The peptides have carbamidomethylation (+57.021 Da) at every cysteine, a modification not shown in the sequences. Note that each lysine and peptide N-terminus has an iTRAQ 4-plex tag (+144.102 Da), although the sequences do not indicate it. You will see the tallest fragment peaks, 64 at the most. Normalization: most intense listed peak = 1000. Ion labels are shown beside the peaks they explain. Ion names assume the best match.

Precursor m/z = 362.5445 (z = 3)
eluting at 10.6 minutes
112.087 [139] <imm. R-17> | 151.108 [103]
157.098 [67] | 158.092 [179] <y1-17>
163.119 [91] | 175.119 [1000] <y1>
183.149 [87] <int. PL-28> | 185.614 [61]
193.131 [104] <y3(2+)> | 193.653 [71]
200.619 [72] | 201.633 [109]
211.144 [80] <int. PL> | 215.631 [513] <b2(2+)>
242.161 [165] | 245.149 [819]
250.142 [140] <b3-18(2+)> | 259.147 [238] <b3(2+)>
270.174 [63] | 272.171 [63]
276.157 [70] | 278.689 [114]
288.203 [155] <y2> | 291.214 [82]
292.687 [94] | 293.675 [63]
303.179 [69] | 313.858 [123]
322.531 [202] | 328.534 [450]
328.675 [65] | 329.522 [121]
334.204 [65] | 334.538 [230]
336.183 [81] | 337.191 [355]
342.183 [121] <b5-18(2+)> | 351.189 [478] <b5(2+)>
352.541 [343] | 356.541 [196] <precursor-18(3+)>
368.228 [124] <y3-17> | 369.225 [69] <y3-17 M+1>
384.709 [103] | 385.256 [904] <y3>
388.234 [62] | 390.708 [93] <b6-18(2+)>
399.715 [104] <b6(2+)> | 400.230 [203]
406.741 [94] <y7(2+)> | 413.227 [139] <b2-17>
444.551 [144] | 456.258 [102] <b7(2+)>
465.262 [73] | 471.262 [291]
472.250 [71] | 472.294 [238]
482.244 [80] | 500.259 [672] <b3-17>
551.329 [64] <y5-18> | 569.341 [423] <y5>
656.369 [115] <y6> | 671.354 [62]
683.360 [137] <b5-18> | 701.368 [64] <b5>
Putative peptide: ERSPSPLR, 99%
Error: +0.5 ppm; Organism: Homo sapiens; Observed mass: 1084.612 Da

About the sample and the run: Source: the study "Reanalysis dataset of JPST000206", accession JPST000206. Sampled organism(s): Homo sapiens. Experimental condition: strain: HCT116; material: cells; extract: IMAC phosphopeptide enrichment; itraq mix: metastatic clone (116, 117) and non-metastatic parent clone (114, 115). Protease for the digest: trypsin. Instrument: LTQ Orbitrap Velos.